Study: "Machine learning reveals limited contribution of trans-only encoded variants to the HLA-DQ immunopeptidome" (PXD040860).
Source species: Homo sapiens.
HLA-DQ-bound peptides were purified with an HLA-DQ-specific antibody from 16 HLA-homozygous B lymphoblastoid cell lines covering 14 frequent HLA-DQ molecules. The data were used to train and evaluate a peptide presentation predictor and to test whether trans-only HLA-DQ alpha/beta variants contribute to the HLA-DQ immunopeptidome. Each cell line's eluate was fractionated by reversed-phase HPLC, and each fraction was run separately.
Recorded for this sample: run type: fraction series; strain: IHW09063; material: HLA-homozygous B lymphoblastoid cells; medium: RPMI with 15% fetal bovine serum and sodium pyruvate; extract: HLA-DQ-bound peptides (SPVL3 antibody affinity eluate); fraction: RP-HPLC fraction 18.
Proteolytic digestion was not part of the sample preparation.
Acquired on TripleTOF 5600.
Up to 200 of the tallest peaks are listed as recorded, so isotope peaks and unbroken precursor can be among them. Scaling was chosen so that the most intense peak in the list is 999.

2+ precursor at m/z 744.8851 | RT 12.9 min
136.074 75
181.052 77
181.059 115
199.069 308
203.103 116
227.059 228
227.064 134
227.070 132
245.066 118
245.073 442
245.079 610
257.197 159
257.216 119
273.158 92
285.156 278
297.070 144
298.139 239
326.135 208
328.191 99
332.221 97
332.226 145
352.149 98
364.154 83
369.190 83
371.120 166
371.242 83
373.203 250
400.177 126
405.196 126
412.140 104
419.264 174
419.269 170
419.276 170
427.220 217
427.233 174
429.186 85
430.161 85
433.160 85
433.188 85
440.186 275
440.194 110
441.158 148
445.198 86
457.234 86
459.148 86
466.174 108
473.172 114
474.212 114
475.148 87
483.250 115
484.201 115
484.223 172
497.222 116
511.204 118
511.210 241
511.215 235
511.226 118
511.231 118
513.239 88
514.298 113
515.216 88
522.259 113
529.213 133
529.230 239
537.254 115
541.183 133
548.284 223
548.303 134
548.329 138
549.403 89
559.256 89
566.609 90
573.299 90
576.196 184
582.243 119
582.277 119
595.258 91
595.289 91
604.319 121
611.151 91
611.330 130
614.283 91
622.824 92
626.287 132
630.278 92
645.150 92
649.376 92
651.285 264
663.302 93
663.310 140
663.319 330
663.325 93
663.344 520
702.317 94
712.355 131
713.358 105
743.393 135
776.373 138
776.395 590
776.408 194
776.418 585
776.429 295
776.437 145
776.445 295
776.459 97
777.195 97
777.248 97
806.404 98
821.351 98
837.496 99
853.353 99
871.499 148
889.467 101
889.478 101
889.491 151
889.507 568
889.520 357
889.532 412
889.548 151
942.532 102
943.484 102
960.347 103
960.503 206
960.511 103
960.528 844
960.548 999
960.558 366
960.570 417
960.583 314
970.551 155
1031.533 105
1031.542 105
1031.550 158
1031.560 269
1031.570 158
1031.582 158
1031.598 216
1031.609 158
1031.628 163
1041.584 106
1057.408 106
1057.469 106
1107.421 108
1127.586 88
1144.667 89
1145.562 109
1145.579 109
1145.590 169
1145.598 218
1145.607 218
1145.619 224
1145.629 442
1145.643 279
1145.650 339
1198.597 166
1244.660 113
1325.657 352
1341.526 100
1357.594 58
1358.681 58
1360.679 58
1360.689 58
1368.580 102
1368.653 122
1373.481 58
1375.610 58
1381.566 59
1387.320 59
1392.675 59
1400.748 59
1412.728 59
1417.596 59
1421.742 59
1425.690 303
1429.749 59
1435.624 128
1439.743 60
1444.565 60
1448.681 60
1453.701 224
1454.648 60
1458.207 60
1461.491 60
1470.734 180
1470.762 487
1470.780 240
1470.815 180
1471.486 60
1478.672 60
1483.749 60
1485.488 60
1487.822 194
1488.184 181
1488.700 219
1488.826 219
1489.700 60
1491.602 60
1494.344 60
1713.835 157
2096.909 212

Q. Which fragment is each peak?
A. b2-H2O 227.064 | b2 245.079 | y2-H2O 257.197 | int SGK 273.158 | int VNA 285.156 | b3-H2O 326.135 | y3 332.226 | int DVNA 400.177 | y4 419.264 | b4-H2O 440.186 | b4-NH3 441.158 | int LDES 445.198 | b5-H2O 511.215 | b5 529.230 | y5 548.303 | y11++ 573.299 | b6-H2O 582.243 | y12++ 622.824 | b13-NH3++ 663.310 | y6 663.319 | y7 776.418 | y8-H2O 871.499 | y8 889.491 | y9-H2O 942.532 | y9-NH3 943.484 | y9 960.528 | y10 1031.570 | y11-H2O 1127.586 | y11 1145.619 | y12 1244.660 | b13-NH3 1325.657

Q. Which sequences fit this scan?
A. EDVNAAILDESGKK
Reliability: confident
Competing matches: none in contention

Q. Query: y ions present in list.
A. y3, y4, y5, y6, y7, y8, y9, y10, y11 and y12.

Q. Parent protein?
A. Protein disulfide-isomerase A4 (PDIA4, P13667), residues 472 to 485.